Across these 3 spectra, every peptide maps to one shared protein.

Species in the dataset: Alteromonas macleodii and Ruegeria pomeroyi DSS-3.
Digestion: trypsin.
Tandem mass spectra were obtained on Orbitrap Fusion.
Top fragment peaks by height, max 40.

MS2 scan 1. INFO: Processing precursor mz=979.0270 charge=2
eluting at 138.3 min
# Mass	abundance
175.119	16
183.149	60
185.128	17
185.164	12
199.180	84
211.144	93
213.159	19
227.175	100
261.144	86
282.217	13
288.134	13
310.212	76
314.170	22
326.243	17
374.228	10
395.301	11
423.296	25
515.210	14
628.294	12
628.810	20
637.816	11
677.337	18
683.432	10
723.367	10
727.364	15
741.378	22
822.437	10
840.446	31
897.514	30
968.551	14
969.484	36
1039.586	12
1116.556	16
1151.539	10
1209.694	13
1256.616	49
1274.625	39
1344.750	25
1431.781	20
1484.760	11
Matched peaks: [(183.149, "PL-CO internal"), (185.164, "LV-CO internal"), (199.180, "a2"), (211.144, "PL internal"), (213.159, "LV internal"), (227.175, "b2"), (261.144, "y2"), (310.212, "PLV internal"), (326.243, "b3"), (374.228, "y3"), (423.296, "PLVI internal"), (683.432, "y6"), (723.367, "b8-H2O"), (741.378, "b8"), (822.437, "b9-H2O"), (840.446, "b9"), (969.484, "b10"), (1116.556, "b11"), (1256.616, "b13-H2O"), (1274.625, "b13"), (1484.760, "b15")]
Candidate: ILVGDGDAVEFGTPLVIIE, 99%

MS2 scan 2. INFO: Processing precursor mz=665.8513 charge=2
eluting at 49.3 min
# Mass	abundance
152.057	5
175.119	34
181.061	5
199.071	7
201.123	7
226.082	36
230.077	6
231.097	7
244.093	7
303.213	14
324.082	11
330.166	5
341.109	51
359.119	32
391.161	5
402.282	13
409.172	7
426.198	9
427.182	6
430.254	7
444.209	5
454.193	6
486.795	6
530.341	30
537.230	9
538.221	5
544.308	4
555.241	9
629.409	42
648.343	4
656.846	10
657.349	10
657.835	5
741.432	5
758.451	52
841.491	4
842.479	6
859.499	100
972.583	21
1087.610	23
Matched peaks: [(175.119, "y1"), (226.082, "b2-H2O"), (230.077, "ND internal"), (231.097, "TE internal"), (244.093, "b2"), (303.213, "y2"), (330.166, "DLT internal"), (341.109, "b3-H2O"), (359.119, "b3"), (402.282, "y3"), (430.254, "y7²⁺"), (444.209, "NDLT internal"), (454.193, "b4-H2O"), (486.795, "y8²⁺"), (530.341, "y4"), (544.308, "y9²⁺"), (555.241, "b5-H2O"), (629.409, "y5"), (656.846, "precursor-H2O²⁺"), (657.349, "precursor-H2O²⁺ iso1"), (741.432, "y6-NH3"), (758.451, "y6"), (841.491, "y7-H2O"), (842.479, "y7-NH3"), (859.499, "y7"), (972.583, "y8"), (1087.610, "y9")]
Candidate: ENDLTEVQVKR, 99%

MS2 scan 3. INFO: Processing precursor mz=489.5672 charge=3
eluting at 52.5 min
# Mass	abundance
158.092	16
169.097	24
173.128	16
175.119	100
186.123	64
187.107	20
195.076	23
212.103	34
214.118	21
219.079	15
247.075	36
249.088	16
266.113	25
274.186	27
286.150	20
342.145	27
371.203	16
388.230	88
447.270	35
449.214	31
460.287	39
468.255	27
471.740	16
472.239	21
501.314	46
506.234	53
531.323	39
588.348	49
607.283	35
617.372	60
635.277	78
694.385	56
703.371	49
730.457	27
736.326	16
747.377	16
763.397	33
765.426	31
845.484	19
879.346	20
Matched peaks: [(158.092, "y1-NH3"), (175.119, "y1"), (186.123, "NV-CO internal"), (214.118, "NV internal"), (274.186, "y2"), (286.150, "b2"), (371.203, "y3-NH3"), (388.230, "y3"), (449.214, "b3"), (501.314, "y4"), (506.234, "b4"), (588.348, "y5"), (607.283, "a5"), (635.277, "b5"), (703.371, "y6"), (879.346, "b7")]
Candidate: REYGEEDSLNVR, 99%

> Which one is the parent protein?
Biotin carboxyl carrier protein of acetyl-CoA carboxylase (accB, Q5LUP2, Ruegeria pomeroyi).

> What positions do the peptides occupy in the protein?
ENDLTEVQVKR (22-32), REYGEEDSLNVR (32-43), ILVGDGDAVEFGTPLVIIE (146-164).

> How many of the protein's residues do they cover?
41 of 164 residues covered (25%).